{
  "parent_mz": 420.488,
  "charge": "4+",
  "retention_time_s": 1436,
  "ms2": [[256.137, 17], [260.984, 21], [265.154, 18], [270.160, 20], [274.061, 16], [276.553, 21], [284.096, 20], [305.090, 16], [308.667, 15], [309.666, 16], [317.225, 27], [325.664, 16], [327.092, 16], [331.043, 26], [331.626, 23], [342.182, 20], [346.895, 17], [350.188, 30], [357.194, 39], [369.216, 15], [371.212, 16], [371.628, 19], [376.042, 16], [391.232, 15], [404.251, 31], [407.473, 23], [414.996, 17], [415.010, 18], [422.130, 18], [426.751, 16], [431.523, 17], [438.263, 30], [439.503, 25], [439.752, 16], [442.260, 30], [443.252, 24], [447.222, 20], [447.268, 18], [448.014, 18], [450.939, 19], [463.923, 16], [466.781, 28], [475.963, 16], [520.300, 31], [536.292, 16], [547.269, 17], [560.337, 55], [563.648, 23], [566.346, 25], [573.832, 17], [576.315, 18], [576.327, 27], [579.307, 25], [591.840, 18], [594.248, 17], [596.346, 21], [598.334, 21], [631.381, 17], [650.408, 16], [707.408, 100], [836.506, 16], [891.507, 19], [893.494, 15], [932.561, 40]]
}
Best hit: MPKMKMPKFGVSGIK, probability 99%
Modifications: none | Molecular formula: C76H131N19O17S3 | Calculated monoisotopic mass: 1677.9132 Da | Explained intensity: 23% | Bond coverage: 7 of 14 | Taxon: Mus musculus | Neutral mass: 1677.923 Da | Stretches of unproven order: M1-K3, P7-K8, G10-V11, S12-K15
Fragment matches: y4 404.251, y6 560.337, y7 707.408, y9 932.561, y9 2+ 466.781, y11 2+ 596.346, b3 357.194, b5 2+ 308.667

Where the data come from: In terms of species, the sample is from Mus musculus. Conditions of this sample: material: kidney; extract: endogenous peptide extract. Keep in mind that nobody digested this sample with a protease before measuring it. The measurements were made on timsTOF HT.